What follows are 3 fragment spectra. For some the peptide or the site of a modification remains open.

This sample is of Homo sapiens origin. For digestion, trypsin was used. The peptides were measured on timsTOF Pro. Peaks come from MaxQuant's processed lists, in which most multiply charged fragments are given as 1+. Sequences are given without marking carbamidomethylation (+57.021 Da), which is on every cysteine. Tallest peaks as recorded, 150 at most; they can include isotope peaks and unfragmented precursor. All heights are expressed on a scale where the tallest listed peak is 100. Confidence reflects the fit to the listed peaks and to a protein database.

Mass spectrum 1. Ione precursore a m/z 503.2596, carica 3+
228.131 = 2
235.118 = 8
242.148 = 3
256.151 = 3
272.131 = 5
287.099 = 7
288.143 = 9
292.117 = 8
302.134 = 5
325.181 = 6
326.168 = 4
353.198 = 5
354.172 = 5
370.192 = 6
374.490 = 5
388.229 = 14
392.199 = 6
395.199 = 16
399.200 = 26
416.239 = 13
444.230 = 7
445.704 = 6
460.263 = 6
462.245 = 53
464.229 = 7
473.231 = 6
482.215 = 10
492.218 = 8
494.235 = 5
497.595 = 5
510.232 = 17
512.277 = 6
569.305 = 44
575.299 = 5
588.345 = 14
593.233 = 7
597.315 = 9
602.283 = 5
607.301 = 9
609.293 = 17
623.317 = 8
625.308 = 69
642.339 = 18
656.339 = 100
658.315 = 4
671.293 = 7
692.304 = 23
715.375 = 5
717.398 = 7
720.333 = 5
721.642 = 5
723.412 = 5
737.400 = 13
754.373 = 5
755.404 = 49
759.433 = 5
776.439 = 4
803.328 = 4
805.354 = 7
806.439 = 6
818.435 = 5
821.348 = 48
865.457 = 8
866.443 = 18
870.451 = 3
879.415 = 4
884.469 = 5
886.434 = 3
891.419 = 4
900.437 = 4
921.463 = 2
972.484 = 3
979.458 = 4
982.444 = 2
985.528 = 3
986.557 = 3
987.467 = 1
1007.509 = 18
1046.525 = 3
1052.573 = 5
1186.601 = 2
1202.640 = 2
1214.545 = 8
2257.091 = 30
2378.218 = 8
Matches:
1. HPAGVYQVSGLHN[Deamidated]K - 85%
Calculated monoisotopic mass: 1506.7579 Da
Precursor mass error: -0.6 ppm
Backbone bonds with an ion: 8 of 13
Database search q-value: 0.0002
Residues whose order the peaks leave open: H1-P2, A3-V5, H12-K14
Peak identities:
b2 235.118
b3-H2O 288.143
y3 399.200
b5-H2O 444.230
b5 462.245
y4 512.277
y5 569.305
a6 597.315
b6-H2O 607.301
b6 625.308
y6 656.339
y7-H2O 737.400
y7 755.404
y8-H2O 865.457
y8-NH3 866.443
b9-H2O 921.463
b10-NH3 979.458
y9 1046.525

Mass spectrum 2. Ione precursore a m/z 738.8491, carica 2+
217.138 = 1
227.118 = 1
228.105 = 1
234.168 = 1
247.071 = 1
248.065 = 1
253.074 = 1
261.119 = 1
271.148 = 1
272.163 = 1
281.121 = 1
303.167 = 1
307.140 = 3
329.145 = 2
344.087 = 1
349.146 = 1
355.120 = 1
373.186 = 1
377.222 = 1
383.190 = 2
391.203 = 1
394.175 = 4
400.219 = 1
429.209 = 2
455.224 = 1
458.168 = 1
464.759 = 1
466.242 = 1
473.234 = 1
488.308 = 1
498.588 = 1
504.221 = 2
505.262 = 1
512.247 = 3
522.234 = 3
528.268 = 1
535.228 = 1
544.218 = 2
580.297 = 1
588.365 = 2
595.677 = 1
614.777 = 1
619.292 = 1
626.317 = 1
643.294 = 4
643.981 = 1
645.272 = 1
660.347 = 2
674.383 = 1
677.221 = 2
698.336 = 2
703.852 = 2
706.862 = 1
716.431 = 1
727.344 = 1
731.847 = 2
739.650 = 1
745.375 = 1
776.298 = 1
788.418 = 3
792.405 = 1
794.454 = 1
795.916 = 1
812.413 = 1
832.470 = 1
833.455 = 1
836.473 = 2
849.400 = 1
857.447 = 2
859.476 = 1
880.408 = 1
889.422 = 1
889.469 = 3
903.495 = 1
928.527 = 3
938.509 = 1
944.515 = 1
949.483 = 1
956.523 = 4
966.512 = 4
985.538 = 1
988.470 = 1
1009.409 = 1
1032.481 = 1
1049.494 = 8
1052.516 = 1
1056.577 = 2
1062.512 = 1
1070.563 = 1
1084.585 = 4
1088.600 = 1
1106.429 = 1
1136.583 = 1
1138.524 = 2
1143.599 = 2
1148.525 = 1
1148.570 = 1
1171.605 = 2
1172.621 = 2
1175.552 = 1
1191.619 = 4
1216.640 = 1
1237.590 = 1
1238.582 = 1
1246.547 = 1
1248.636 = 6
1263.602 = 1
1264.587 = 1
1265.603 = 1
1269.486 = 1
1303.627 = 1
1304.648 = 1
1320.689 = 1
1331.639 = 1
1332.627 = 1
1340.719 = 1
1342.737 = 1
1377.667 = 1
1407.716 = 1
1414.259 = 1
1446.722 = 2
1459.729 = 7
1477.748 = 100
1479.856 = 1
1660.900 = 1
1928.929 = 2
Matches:
1. VNDVCTN[Deamidated]GQDLIK - 70%
2. VNDVCTNGQ[Deamidated]DLIK - 5%
Same sequence; the site is what is uncertain.
Peak identities (best match):
b3 329.145
y4 488.308
y7 788.418
y8 889.469
y9-NH3 1032.481
y9 1049.494
y10 1148.570
y11-NH3 1246.547
y11 1263.602

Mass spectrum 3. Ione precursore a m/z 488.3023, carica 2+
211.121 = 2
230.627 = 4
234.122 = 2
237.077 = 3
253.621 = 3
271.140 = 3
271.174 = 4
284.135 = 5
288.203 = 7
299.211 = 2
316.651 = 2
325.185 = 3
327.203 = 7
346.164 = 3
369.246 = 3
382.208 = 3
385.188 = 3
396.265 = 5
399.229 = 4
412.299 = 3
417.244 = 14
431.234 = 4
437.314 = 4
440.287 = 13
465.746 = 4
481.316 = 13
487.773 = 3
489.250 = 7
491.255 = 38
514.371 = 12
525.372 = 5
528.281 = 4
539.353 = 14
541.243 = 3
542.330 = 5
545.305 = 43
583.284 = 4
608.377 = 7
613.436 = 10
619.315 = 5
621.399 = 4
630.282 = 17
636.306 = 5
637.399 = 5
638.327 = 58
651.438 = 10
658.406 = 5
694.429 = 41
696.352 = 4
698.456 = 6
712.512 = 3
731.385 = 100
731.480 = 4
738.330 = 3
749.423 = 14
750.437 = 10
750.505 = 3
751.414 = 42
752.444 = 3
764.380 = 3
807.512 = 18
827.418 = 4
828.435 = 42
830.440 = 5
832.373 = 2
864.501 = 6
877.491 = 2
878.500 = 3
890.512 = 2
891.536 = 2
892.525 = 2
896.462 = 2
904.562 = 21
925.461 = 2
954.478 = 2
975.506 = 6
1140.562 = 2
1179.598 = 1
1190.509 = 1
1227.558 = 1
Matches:
1. APLGGVILVH - 80%
Peak identities:
y4 481.316
b7 608.377
y6 637.399
y7 694.429
y8 807.512
y9 904.562